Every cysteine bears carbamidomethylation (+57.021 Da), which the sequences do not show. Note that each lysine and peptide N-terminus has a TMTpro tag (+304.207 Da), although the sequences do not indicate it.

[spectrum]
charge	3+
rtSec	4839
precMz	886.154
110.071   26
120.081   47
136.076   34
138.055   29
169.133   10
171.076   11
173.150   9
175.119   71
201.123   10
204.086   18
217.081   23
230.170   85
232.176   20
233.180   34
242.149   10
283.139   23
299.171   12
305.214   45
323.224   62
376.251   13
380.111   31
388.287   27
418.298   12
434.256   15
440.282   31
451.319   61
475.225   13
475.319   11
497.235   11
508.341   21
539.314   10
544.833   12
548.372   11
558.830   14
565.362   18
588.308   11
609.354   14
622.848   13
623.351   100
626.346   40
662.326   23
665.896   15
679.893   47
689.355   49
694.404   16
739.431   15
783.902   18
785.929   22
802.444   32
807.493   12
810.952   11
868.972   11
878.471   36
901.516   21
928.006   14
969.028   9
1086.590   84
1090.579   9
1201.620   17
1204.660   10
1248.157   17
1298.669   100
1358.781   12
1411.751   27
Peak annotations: 175.119 (y1), 475.225 (y4), 588.308 (y5), 689.355 (y6), 802.444 (y7), 901.516 (y8), 1086.590 (y10), 1201.620 (y11), 1298.669 (y12), 1411.751 (y13), 434.256 (b1), 558.830 (b4++), 623.351 (b5++), 1358.781 (b6), 679.893 (b6++), 785.929 (b8++), 878.471 (b10++), 928.006 (b11++), 497.235 (internal PDGQV), 136.076 (imm. Y), 305.214 (intact tag)
Best candidate: EKSYELPDGQVITIGNER
Reliability: very strong, 99%
PTMs: only the fixed ones | Matched intensity: 46% | Backbone bonds with an ion: 12 of 17 | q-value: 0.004 | Observed mass: 2655.440 Da | Specificity: one end was not made by the enzyme

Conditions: Material from Homo sapiens was analysed. Digestion enzyme: trypsin. Which instrument and fragmentation? Orbitrap Exploris 480 and HCD.